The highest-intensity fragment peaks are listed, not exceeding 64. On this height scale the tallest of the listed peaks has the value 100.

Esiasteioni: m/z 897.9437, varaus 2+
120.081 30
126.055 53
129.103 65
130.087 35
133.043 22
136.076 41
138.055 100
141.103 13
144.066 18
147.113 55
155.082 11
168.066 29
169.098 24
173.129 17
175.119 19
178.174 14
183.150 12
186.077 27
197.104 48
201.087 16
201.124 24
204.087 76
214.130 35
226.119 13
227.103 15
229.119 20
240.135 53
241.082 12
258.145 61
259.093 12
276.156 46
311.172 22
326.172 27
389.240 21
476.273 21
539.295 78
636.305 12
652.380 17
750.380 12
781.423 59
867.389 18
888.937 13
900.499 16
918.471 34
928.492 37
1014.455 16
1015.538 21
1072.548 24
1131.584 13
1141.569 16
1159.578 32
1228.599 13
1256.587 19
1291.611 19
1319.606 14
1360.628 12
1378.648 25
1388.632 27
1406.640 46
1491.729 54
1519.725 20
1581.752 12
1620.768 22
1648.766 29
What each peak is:
- 147.113: y1+ +K
- 276.156: y2+ +E
- 389.240: y3+ +L
- 476.273: y4+ +S
- 636.305: y5+ +C[Carbamidomethyl]
- 867.389: y8+ +SGS
- 1014.455: y9+ +F
- 1256.587: y11+ +IE
- 1581.752: y14+ +PLD
- 214.130: b2+ +GR
- 539.295: b5+ +PLD
- 652.380: b6+ +I
- 781.423: b7+ +E
- 928.492: b8+ +F
- 1072.548: b10+ +SG
- 1159.578: b11+ +S
- 1319.606: b12+ +C[Carbamidomethyl]
- 1406.640: b13+ +S
- 1519.725: b14+ +L
- 1648.766: b15+ +E
- 129.103: y1-H2O+
- 130.087: y1-NH3+
- 258.145: y2-H2O+
- 197.104: b2-NH3+
- 1141.569: b11-H2O+
- 1388.632: b13-H2O+
- 900.499: a8+
- 1131.584: a11+
- 1291.611: a12+
- 1378.648: a13+
- 1491.729: a14+
- 1620.768: a15+
- 888.937: precursor-H2O++
- 173.129: internal SL-CO
- 201.124: internal SL
- 229.119: internal LD
- 326.172: internal PLD
- 120.081: Imm-F
- 133.043: Imm-C(cam)
Candidates:
#1 GRPLDIEFSGSC[Carbamidomethyl]SLEK	very high, 99%
Molecular formula: C76H123N21O27S; Calculated mass: 1793.8618 Da; Explained intensity: 63%; Bonds covered: 11 of 15; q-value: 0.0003; Taxon: Mus musculus; Neutral mass: 1793.873 Da; Peptide ends: one end was not made by the enzyme; Order taken from the database: G1-R2, P3-D5, S9-G10

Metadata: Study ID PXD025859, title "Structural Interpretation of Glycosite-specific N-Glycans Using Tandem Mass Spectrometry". The sample: organism: Mus musculus; material: brain; treatment: sialidase. The peptides result from digestion with trypsin. The mass spectrometer used was Orbitrap Fusion Lumos, with HCD as the fragmentation method.